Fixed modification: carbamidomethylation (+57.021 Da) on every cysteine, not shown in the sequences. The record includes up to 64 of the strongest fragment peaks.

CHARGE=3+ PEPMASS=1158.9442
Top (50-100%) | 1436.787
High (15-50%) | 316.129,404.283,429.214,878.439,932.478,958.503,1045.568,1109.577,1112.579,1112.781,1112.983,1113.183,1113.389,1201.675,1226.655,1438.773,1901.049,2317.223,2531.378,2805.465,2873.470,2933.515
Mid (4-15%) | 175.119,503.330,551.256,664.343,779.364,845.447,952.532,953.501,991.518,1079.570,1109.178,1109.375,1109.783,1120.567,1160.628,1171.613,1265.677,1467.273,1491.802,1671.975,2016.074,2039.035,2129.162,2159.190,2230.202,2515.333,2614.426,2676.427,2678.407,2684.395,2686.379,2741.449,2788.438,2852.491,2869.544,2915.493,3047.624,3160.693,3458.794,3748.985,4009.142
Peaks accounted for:
175.119,y1
316.129,b2
429.214,b3
503.330,y4
1079.570,y9
1226.655,y10
1265.677,y22²⁺
1436.787,y12
1467.273,y25²⁺
2039.035,b17
2159.190,y18
2788.438,y24-NH3
2805.465,y24
2869.544,y25-CH4SO
2915.493,y25-H2O
2933.515,y25
Assignment: WELLQQM[Oxidation]NVGTRPINLEPIFQGYIDSLKR
Conf.: 0.90
Modified residues: oxidation on M7; Elemental formula: C157H248N42O45S; Monoisotopic mass: 3473.8129 Da; Intensity explained: 31%; Bond coverage: 11 of 28; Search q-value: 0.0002; Taxon: Homo sapiens; Stretches of unproven order: W1-E2, Q6-M7, N8-T11, R12-E17, P18-I19, Q21-D25, S26-K28

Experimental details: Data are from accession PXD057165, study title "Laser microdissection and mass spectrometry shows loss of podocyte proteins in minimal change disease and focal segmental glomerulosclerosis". The sample is from Homo sapiens. The sample: material: kidney glomeruli (laser-microdissected, FFPE biopsy); clinical group: primary focal segmental glomerulosclerosis. Proteins were cut into peptides with trypsin. Acquisition instrument: Q Exactive.